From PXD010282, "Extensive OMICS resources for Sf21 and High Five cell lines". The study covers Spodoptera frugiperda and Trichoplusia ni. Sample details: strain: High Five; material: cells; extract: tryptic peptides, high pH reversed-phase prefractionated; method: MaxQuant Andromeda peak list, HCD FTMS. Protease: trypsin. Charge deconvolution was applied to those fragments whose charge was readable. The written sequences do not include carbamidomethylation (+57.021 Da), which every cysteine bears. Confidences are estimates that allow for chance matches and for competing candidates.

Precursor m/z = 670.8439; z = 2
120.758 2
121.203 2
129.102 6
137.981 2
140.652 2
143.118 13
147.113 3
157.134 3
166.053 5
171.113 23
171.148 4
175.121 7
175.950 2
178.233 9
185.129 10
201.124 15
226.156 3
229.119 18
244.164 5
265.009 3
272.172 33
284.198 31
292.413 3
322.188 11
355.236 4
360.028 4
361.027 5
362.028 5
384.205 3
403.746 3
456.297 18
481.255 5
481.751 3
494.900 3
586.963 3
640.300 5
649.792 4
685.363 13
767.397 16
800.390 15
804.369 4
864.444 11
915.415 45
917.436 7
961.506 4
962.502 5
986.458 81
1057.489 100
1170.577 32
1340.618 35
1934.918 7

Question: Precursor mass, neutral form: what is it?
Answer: 1339.673 Da, found by subtracting 1.00728 from the m/z and multiplying the difference by 2.

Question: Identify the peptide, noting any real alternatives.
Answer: AVIAADDNDAIPR
How sure: 0.99

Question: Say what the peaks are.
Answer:
175.12,y1+
272.17,y2+
456.30,y4+
685.36,y6+
800.39,y7+
915.42,y8+
986.46,y9+
1057.49,y10+
1170.58,y11+
171.11,b2+
284.20,b3+
355.24,b4+
143.12,a2+
157.13,internal IA-CO
185.13,internal IA

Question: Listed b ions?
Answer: b2, b3 and b4.

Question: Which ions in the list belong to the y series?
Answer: y1, y2, y4, y6, y7, y8, y9, y10 and y11.